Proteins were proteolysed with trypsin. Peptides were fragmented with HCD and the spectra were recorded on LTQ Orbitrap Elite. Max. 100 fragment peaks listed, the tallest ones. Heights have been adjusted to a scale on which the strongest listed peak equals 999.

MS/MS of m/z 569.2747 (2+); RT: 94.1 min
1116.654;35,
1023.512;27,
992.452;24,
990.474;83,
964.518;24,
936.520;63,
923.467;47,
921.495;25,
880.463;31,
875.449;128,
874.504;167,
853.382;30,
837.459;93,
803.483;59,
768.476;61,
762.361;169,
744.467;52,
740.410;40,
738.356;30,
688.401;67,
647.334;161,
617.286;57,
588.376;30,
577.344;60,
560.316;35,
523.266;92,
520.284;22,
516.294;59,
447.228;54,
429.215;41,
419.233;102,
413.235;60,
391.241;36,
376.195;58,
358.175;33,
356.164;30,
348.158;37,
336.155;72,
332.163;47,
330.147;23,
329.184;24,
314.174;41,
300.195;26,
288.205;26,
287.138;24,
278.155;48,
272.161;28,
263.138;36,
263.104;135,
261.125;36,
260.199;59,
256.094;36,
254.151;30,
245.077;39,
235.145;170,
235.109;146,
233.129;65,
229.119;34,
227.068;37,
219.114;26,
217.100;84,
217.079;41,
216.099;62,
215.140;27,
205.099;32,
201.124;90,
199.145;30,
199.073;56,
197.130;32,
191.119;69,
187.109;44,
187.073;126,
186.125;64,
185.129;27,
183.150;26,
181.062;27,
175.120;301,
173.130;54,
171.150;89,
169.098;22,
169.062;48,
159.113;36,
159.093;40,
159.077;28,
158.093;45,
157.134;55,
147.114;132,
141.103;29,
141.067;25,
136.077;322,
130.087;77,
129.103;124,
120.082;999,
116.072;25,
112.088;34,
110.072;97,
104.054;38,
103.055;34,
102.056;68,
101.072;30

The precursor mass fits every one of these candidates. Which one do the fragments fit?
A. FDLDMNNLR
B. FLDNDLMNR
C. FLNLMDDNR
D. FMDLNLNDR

The answer is FDLDMNNLR, option A.

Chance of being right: 99%
Peak assignments: 104.054 (immonium M) | 112.088 (immonium R-17) | 120.082 (immonium F) | 158.093 (y1-17) | 175.120 (y1) | 235.109 (a2) | 263.104 (b2) | 288.205 (y2) | 358.175 (b3-18) | 516.294 (y4) | 647.334 (y5) | 762.361 (y6) | 875.449 (y7) | 990.474 (y8)
Probable co-eluting peptide: EGLPYSVIMK/2 at m/z 568.81, with 147.114 (y1) | 187.073 (b2) | 278.155 (y2) | 391.241 (y3) | 577.344 (y5) | 740.410 (y6) | 837.459 (y7)